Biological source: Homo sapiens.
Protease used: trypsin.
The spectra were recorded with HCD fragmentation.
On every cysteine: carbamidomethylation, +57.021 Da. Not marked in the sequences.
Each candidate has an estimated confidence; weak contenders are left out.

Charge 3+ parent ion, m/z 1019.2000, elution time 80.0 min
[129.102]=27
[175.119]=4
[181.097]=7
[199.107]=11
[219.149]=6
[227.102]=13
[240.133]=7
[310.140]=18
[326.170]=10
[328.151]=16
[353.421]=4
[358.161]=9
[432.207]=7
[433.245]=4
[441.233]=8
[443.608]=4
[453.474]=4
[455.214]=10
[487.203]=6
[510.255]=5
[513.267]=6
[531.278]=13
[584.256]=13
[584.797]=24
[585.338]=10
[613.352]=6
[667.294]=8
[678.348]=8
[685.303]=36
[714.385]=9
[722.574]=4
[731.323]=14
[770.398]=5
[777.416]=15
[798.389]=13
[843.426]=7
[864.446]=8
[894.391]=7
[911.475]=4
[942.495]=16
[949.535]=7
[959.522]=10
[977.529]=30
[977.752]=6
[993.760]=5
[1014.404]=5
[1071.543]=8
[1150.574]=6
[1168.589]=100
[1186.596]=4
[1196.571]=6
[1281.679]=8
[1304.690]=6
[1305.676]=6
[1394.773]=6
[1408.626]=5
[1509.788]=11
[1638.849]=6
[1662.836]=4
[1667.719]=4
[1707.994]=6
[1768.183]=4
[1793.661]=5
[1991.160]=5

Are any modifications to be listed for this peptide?
Nope.

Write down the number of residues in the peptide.
26 amino acid residues.

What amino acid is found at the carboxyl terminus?
K (lysine).

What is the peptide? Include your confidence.
SSEKVFVSLPTELEDLIPEVEEFYKK
Reliability: very strong

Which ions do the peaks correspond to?
y1-H2O: 129.102
internal-PT-H2O: 181.097
internal-PT: 199.107
internal-PE: 227.102
internal-PTE-H2O: 310.140
internal-PEV: 326.170
internal-PTE: 328.151
internal-LED: 358.161
b4: 432.207
internal-VFVS: 433.245
internal-LPTE: 441.233
internal-PEVE: 455.214
internal-ELED: 487.203
b5-H2O: 513.267
b5: 531.278
internal-PEVEE: 584.256
y9^2+: 584.797
y4: 585.338
b6: 678.348
internal-PTELED: 685.303
y5: 714.385
internal-PEVEEF: 731.323
b7: 777.416
y6: 843.426
b8: 864.446
y7: 942.495
a9: 949.535
b9-H2O: 959.522
b9: 977.529
y8: 1071.543
y9-H2O: 1150.574
y9: 1168.589
y10: 1281.679
b12: 1304.690
y11: 1394.773
y12: 1509.788
y13: 1638.849

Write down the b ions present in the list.
b4, b5, b6, b7, b8, b9 and b12.

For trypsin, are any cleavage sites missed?
Missed cleavage count: 2; located after K4 and K25.